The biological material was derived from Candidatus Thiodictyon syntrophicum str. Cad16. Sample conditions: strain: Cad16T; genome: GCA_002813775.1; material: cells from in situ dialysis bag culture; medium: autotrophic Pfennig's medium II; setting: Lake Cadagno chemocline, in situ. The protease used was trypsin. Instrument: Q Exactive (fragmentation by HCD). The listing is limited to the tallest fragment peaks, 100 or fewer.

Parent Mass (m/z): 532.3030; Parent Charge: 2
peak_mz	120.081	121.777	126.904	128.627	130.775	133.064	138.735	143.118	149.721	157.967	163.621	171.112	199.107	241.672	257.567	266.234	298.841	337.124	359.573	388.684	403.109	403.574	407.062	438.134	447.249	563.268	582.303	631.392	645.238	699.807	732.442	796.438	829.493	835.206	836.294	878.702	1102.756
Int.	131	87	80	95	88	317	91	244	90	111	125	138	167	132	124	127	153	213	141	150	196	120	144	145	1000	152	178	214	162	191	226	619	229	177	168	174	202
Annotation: immonium F at 120.081 | a2 at 143.118 | b2 at 171.112 | y7++ at 447.249 | y4 at 582.303 | y5-CH4SO at 631.392 | y6-CH4SO at 732.442 | y6 at 796.438 | y7-CH4SO at 829.493
Match: GIPTLM(+15.99)LFR - 90%
Theoretical neutral mass: 1062.5896 Da | Matched intensity: 42% | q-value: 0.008 | Protein's organism: Candidatus Thiodictyon | Observed mass: 1062.591 Da